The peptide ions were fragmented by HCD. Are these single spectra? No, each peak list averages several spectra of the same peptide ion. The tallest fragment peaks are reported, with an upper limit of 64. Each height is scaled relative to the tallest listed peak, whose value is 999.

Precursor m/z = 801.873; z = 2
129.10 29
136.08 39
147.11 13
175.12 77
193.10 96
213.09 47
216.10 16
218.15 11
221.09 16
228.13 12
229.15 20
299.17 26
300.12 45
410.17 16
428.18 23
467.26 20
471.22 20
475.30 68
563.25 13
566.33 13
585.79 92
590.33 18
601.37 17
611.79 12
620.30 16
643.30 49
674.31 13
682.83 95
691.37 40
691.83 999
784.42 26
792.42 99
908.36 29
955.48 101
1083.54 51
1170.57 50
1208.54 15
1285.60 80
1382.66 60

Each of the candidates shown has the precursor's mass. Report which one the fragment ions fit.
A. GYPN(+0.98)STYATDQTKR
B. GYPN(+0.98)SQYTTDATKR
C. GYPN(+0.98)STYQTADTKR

Answer B: GYPN(+0.98)SQYTTDATKR. The b and y ions that match come to 9 for A, 14 for B and 11 for C.

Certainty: 99%
Peak labels: y1 (175.12), y4 (475.30), y5 (590.33), y6 (691.37), y7 (792.42), y8 (955.48), y9 (1083.54), y10 (1170.57), y10++ (585.79), y11 (1285.60), y11++ (643.30), y12 (1382.66), y12++ (691.83), b2 (221.09), y12-H2O++ (682.83), a2 (193.10), int. PN(+0.98) (213.09), int. SQ (216.10), int. PN(+0.98)S (300.12), int. PN(+0.98)SQ (428.18), Y immonium (136.08)